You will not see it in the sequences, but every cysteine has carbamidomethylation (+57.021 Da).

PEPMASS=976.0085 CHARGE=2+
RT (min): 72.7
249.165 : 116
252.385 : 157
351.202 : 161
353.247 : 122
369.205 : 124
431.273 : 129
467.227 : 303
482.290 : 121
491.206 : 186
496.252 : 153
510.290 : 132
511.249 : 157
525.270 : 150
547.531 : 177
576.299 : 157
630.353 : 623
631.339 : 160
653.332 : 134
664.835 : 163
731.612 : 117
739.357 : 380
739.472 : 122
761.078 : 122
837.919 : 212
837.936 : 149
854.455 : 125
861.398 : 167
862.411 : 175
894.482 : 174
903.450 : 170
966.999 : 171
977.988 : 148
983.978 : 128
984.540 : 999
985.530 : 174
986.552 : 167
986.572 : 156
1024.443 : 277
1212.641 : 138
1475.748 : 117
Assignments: y5 = 630.353, y8 +PEK = 984.540, y10 +ID = 1212.641, y14²⁺ = 837.936, y15²⁺ +L = 894.482, b6 = 739.357, p-H2O²⁺ = 966.999, internal FDID = 491.206
Best candidate: YLSLFDIDPEKPSWLK
ID confidence: highly likely, 90%
Elemental formula: C94H139N19O26; Calculated monoisotopic mass: 1950.0139 Da; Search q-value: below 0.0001

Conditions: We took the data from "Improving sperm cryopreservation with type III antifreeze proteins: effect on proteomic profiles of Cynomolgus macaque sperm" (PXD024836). The sample: organism: Macaca fascicularis; material: sperm. Digested with trypsin. Spectrometer: timsTOF Pro.